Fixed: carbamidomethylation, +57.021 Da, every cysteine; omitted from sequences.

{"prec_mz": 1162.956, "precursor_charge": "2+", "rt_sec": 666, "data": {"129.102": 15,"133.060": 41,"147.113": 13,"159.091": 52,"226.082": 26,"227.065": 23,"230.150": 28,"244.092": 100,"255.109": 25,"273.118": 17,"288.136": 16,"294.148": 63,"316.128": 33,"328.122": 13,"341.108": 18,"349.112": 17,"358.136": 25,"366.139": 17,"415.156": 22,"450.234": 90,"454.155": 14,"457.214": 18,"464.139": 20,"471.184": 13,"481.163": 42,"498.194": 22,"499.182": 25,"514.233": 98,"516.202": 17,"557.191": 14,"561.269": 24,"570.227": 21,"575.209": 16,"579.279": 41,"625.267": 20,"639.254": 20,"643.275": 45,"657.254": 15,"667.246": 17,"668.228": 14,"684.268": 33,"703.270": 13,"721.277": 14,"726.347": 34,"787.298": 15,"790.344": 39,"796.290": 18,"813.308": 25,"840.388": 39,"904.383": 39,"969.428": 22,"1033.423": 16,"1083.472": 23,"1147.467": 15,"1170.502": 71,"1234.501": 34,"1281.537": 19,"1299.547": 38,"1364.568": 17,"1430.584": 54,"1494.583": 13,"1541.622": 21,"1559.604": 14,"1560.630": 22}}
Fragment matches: y1 +K = 147.113 | y2 +M[Oxidation] = 294.148 | y3 +Y = 457.214 | y4 +G = 514.233 | y5 +E = 643.275 | y6 +F = 790.344 | y7 +N = 904.383 | y8 +E = 1033.423 | y9 +N = 1147.467 | y10 +S = 1234.501 | y12 +ME = 1494.583 | b2 +DQ = 244.092 | b3 +N = 358.136 | b4 +G = 415.156 | b5 +T = 516.202 | y1-H2O = 129.102 | y2-CH4SO = 230.150 | y4-CH4SO = 450.234 | y5-CH4SO = 579.279 | y5-H2O = 625.267 | y6-CH4SO = 726.347 | y7-CH4SO = 840.388 | y8-CH4SO = 969.428 | y9-CH4SO = 1083.472 | y10-CH4SO = 1170.502 | y11-CH4SO = 1299.547 | y12-CH4SO = 1430.584 | b2-H2O = 226.082 | b2-NH3 = 227.065 | b3-NH3 = 341.108 | b5-H2O = 498.194 | b5-NH3 = 499.182 | b6-H2O = 684.268 | b7-H2O = 813.308 | internal NGT-H2O = 255.109 | internal NGT = 273.118 | internal TW = 288.136 | internal WE = 316.128 | W immonium = 159.091
Candidates:
  DQNGTWEMESNENFEGYM[Oxidation]K [very high, 99%]
Elemental formula: C97H137N25O38S2
Neutral mass: 2323.897 Da

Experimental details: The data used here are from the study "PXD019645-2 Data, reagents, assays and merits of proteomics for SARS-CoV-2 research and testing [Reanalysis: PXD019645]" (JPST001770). Enzyme used for proteolysis: trypsin. The instrument in this experiment was Orbitrap Fusion Lumos.